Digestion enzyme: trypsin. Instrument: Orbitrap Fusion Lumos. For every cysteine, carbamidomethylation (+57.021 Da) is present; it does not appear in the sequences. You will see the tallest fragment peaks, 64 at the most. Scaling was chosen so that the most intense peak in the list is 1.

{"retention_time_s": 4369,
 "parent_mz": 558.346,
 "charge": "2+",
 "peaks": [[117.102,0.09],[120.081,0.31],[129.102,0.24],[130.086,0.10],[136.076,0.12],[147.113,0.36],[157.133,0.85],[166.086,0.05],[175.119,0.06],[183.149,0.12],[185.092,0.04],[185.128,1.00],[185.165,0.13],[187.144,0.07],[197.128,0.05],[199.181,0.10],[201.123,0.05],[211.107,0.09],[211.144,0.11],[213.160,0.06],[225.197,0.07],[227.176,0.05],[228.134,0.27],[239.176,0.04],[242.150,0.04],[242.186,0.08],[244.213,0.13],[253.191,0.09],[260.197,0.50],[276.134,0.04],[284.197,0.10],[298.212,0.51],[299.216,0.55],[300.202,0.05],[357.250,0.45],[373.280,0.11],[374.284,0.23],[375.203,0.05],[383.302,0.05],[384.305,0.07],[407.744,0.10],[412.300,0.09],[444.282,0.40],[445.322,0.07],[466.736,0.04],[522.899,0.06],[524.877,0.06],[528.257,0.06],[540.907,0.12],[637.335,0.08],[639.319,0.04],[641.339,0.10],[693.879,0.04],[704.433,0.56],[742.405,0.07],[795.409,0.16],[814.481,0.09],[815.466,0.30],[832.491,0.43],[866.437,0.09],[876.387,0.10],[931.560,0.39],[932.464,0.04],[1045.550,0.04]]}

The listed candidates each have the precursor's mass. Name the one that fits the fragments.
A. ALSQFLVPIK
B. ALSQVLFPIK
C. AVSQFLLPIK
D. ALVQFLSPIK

Option: D; peptide: ALVQFLSPIK. The b and y ions that match come to 5 for A, 5 for B, 3 for C and 9 for D.

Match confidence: very strong, 99%
Fragment ions:
120.081,immonium F
129.102,y1-H2O
130.086,y1-NH3
147.113,y1
157.133,a2
183.149,internal PI-CO
185.092,internal SP
185.128,b2
185.165,internal LV-CO
201.123,internal LS
211.144,internal PI
213.160,internal LV
228.134,internal VQ
242.186,y2-H2O
260.197,y2
276.134,internal QF
284.197,b3
357.250,y3
375.203,internal VQF
407.744,y7-H2O^2
444.282,y4
704.433,y6
814.481,y7-H2O
815.466,y7-NH3
832.491,y7
931.560,y8